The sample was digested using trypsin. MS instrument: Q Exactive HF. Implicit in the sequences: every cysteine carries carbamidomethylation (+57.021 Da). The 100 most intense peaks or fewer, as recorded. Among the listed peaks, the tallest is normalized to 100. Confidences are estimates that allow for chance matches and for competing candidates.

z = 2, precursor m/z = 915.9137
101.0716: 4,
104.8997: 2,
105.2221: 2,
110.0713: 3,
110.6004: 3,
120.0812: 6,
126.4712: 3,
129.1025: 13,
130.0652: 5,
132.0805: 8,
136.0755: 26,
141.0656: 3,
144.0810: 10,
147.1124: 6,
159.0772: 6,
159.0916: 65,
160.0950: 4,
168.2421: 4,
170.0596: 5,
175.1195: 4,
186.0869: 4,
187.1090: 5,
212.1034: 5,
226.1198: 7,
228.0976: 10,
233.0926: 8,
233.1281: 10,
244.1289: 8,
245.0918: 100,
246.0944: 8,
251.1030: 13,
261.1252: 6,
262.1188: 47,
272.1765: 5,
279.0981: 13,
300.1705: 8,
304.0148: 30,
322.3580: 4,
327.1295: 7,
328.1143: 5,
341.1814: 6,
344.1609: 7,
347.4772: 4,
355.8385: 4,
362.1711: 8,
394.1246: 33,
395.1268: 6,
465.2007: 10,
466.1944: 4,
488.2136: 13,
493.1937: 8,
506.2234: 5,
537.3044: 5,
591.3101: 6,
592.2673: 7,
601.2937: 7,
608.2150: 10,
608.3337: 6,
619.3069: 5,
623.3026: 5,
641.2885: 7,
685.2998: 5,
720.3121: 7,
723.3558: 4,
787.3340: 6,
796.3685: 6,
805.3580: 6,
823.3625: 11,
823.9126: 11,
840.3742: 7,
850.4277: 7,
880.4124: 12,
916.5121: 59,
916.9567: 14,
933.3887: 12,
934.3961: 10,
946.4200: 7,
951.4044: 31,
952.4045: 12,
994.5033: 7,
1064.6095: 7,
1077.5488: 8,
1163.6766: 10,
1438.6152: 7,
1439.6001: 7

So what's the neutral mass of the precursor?
Computed: 1829.813 Da. Method: (m/z − 1.00728) × 2.

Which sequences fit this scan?
YDDVDKSQPYTGSIWG (very high, 99%)

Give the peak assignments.
imm. W: 159.09
y2: 262.12
b3: 394.12
b8: 951.40
imm. Y: 136.08
b2: 279.10
a2: 251.10
b8 M+1: 952.40
b8-H2O: 933.39
y8: 880.41
a4: 465.20
b5: 608.22
b8-H2O M+1: 934.40
internal-PYT: 362.17
b4: 493.19
b13-H2O: 1438.62
b13-NH3: 1439.60
internal-PYT-H2O: 344.16
b3 M+1: 395.13
internal-PYTGS: 506.22
internal-PYTGSI: 619.31
b12^2: 685.30
imm. Q: 101.07
imm. W M+1: 160.10

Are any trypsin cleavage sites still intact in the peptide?
Missed after K6; count 1.

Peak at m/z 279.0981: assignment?
The signal at m/z 279.0981 corresponds to b2, namely the first 2 residues (YD), charge 1+.

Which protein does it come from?
ATP-dependent RNA helicase (deaD, A0AAI8QGY4), residues 498 to 513.